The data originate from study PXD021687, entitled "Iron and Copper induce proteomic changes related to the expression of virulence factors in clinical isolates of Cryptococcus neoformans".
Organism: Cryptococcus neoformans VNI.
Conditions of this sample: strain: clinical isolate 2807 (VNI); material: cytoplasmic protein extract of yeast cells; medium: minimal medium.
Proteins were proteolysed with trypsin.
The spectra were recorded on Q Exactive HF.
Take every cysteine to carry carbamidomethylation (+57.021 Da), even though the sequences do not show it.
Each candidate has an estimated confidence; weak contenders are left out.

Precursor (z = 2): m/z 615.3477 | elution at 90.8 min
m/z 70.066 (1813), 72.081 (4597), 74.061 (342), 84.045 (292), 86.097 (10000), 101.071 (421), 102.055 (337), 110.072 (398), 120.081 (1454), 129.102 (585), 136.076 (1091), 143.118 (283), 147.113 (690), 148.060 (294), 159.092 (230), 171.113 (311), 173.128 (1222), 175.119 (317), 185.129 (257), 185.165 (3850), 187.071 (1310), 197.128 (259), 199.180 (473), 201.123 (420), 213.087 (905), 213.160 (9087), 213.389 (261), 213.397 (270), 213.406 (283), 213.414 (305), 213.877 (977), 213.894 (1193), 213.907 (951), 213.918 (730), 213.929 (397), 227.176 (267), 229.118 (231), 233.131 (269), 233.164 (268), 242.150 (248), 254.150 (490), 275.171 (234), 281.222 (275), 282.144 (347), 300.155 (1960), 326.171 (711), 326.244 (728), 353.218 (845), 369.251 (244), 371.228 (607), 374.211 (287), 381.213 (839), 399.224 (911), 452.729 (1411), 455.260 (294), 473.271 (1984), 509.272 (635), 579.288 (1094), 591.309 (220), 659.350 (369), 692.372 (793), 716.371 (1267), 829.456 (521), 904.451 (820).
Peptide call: VIIPDLPSYGR (high, 95%)
Formula: C57H92N14O16; Theoretical neutral mass: 1228.6816 Da; Intensity explained: 60%; Source protein: Lysophospholipase (CNAG_03786, J9VGL9); Protein positions: 152-162; Species: Cryptococcus neoformans; Observed mass: 1228.681 Da; Order taken from the database: V1-I2, P4-D5, P7-G10
Interpreted peaks: 175.119 is y1 | 579.288 is y5 | 692.372 is y6 | 904.451 is y8 | 452.729 is y8(2+) | 509.272 is y9(2+) | 213.160 is b2 | 326.244 is b3 | 185.165 is a2 | 199.180 is II-CO internal | 201.123 is DL-CO internal | 213.087 is PD internal | 227.176 is II internal | 229.118 is DL internal | 326.171 is IPD internal | 70.066 is Imm-P | 72.081 is Imm-V | 86.097 is Imm-L/I | 136.076 is Imm-Y